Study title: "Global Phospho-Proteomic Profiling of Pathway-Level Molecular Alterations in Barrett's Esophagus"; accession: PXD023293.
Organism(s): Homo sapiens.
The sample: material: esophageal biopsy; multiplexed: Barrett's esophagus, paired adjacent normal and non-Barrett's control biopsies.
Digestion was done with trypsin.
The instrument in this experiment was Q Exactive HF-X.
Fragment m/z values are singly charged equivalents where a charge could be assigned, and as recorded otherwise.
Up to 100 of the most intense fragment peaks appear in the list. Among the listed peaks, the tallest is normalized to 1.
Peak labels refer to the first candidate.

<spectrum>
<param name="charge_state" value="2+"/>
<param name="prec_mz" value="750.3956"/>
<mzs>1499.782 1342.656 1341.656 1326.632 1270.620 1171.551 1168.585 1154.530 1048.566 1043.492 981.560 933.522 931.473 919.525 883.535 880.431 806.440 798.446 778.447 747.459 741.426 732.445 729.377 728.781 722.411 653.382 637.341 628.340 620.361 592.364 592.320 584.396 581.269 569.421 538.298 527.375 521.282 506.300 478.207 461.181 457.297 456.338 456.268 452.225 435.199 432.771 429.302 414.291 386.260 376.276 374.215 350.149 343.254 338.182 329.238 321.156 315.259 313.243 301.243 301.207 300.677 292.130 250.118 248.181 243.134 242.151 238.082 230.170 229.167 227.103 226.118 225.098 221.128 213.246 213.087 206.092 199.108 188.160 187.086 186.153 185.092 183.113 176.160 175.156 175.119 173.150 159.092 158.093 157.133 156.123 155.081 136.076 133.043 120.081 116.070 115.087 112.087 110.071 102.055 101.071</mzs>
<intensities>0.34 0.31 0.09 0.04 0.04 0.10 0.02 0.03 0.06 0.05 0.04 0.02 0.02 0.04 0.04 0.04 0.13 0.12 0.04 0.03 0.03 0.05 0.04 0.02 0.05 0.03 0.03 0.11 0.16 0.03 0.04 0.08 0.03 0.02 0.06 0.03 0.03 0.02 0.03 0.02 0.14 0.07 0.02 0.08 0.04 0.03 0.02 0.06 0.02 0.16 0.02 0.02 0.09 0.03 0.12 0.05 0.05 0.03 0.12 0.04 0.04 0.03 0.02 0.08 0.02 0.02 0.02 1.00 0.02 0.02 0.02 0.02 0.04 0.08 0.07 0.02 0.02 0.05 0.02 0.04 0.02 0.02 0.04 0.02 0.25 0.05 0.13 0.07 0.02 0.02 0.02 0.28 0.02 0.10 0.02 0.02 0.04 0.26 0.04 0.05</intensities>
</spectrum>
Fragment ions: imm(Q) 101.071 | imm(E) 102.055 | imm(R-NH3) 112.087 | imm(Y) 136.076 | y1-NH3 158.093 | imm(W) 159.092 | y1 175.119 | cleaved tag 230.170 | a1 301.243 | y2-NH3 321.156 | b1 329.238 | y2 338.182 | a2 429.302 | y3-NH3 435.199 | y3 452.225 | b2 457.297 | int. QYW 478.207 | y4 581.269 | a3 592.364 | b3 620.361 | a4 778.447 | b4 806.440 | y6 880.431 | b5 919.525 | y7 1043.492 | b6 1048.566 | y8-NH3 1154.530 | y8 1171.551 | precursor 1499.782
Best hit: [+229.1629]-VQYWIENYR - almost certain
Molecular formula: C68[13C]4H103N16[15N]O18 | Error: -0.3 ppm | Intensity explained: 52% | From protein: GATOR2 complex protein MIOS (MIOS, Q9NXC5) | Residues: 693-701 | Species: Homo sapiens